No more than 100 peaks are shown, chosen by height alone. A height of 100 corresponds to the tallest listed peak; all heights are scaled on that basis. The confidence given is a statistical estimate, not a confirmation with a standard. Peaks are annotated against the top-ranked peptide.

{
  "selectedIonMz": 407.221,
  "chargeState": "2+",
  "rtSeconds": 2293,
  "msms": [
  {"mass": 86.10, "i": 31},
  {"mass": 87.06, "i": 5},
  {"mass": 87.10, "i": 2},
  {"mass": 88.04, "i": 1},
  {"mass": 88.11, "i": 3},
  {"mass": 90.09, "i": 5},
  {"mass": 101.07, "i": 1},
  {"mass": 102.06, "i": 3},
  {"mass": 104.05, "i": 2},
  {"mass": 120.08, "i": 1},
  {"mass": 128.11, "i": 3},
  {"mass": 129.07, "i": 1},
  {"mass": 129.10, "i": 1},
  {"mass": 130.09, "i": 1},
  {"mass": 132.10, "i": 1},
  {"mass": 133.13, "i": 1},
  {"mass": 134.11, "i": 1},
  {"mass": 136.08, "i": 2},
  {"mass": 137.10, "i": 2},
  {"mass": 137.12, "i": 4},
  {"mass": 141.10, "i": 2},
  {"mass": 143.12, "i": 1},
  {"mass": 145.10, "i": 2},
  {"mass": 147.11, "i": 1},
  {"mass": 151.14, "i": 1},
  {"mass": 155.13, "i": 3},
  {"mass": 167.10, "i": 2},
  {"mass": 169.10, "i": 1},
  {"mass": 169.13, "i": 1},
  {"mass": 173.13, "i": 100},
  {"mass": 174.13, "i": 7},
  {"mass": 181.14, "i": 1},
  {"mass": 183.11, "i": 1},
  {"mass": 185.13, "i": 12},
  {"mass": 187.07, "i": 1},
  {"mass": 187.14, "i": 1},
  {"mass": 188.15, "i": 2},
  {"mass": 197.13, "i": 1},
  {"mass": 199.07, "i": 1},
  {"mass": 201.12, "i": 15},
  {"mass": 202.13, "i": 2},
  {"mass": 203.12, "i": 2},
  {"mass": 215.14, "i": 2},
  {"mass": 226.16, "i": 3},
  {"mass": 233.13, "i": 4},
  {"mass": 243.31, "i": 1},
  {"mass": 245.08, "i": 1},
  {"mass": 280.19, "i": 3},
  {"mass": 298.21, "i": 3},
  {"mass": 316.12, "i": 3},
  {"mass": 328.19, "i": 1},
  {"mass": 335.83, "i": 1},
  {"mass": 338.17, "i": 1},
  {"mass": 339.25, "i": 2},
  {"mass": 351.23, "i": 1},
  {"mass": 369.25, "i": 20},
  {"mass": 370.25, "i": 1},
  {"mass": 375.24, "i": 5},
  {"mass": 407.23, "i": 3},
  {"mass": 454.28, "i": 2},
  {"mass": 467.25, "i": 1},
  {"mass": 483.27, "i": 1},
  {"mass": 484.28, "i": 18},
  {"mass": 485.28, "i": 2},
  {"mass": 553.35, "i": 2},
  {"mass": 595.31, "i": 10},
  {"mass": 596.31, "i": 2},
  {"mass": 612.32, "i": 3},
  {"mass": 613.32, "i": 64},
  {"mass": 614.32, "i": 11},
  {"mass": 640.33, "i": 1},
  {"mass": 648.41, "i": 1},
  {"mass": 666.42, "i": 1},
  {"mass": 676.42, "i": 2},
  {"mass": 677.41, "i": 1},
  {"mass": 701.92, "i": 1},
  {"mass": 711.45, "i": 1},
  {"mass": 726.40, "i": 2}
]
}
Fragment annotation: 86.10 immonium L/I; 87.10 immonium L/I 13C; 88.04 immonium D; 102.06 immonium E; 173.13 a2; 174.13 a2 13C; 183.11 b2-18; 185.13 y1; 187.07 internal DA; 201.12 b2; 202.13 b2 13C; 245.08 internal ED; 298.21 y2; 316.12 internal EDA; 369.25 y3; 370.25 y3 13C; 467.25 y4-17; 484.28 y4; 485.28 y4 13C; 595.31 y5-18; 596.31 y5-18 13C; 613.32 y5; 614.32 y5 13C; 726.40 y6
Ranked matches:
1) SLEDALR[Label:13C(6)15N(4)]	0.99
Mods: a heavy SILAC label on R7; Calculated mass: 812.4268 Da; Share of listed intensity explained: 76%; Cleavages seen: 6 of 6; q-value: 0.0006; From protein: MICOS complex subunit MIC60 (IMMT, Q16891); Protein's organism: Homo sapiens; Neutral mass: 812.427 Da; Order not shown by the fragments: none

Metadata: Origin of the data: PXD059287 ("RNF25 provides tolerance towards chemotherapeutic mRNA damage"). The sample was sourced from Homo sapiens. The sample: strain: HAP1; material: cells; dose: 5 µM; time: 4 hours; extract: diGly (ubiquitin remnant) peptide enrichment. Cleaved with trypsin. Setup: Q Exactive Plus, HCD.